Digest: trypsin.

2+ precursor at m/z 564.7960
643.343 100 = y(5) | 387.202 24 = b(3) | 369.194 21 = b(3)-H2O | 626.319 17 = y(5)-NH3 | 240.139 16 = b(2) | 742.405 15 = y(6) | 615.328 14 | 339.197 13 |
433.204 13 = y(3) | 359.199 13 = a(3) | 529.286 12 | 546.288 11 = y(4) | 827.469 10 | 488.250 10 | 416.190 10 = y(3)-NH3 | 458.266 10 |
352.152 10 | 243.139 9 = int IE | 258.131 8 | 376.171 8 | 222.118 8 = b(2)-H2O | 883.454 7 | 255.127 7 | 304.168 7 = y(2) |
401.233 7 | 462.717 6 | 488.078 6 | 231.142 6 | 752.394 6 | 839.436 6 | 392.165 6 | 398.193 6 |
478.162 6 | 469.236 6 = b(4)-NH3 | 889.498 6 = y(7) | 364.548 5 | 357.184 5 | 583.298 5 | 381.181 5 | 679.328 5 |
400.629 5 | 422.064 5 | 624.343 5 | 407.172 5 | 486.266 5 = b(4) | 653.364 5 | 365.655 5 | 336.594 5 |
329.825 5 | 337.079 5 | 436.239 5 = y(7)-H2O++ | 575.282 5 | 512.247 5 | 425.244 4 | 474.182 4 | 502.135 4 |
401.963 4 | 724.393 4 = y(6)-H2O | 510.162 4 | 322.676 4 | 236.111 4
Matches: {"[Gln->pyro-Glu]-QKFVPIEER": "good, 90%"}
Modified residues: cyclisation to pyroglutamate on the N-terminus; Elemental formula: C52H81N13O15; Intensity explained: 51%; Bond coverage: 6 of 8; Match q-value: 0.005; Measured neutral mass: 1127.577 Da; Residues the ladder does not order: Q1-K2, E8-R9